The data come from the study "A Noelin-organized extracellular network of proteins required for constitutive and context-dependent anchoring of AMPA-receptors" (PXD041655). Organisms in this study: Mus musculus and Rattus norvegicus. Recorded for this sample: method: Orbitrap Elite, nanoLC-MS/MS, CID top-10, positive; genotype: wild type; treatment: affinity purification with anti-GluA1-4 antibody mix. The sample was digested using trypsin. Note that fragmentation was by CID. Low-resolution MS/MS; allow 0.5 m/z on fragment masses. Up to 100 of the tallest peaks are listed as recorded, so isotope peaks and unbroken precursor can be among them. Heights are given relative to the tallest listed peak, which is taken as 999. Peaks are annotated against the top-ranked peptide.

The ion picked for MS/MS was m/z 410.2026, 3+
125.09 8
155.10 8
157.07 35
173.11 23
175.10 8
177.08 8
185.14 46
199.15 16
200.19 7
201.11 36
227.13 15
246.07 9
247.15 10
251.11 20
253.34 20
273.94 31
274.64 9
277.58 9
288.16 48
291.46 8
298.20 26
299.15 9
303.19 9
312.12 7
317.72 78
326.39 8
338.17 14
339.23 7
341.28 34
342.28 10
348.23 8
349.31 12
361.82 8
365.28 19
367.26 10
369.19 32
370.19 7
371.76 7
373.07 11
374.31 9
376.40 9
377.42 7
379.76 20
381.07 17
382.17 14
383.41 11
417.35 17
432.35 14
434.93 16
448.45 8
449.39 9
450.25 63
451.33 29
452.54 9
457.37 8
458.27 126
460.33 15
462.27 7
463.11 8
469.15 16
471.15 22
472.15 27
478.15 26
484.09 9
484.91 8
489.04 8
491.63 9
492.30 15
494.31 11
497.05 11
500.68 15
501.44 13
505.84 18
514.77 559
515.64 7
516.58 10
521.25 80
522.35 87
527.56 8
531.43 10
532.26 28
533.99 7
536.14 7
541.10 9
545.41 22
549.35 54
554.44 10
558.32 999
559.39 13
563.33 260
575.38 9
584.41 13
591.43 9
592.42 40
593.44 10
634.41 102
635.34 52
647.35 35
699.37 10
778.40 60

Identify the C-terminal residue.
It is arginine (R).

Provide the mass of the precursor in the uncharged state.
The neutral mass is 1227.586 Da, from (m/z − 1.00728) × 3.

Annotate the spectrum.
173.11 -> a2, 201.11 -> b2, 288.16 -> y2, 451.33 -> b4, 458.27 -> y7++, 471.15 -> b8++, 514.77 -> y8++, 532.26 -> y4, 549.35 -> y9-H2O++, 558.32 -> y9++, 647.35 -> y5, 778.40 -> y6

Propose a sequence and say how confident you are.
1. LSIHMDDELR [confident, 99%]

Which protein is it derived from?
Protein furry homolog (Fry, E9Q8I9, Mus musculus), residues 632 to 641 (not unique: other genes encoding it, 2).

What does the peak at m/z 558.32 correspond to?
The peak at m/z 558.32 is the ion y9++, which here means the last 9 residues (SIHMDDELR), charge 2+.

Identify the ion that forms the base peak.
The peak at m/z 558.32 is assigned to y9++, which represents the last 9 residues (SIHMDDELR), charge 2+.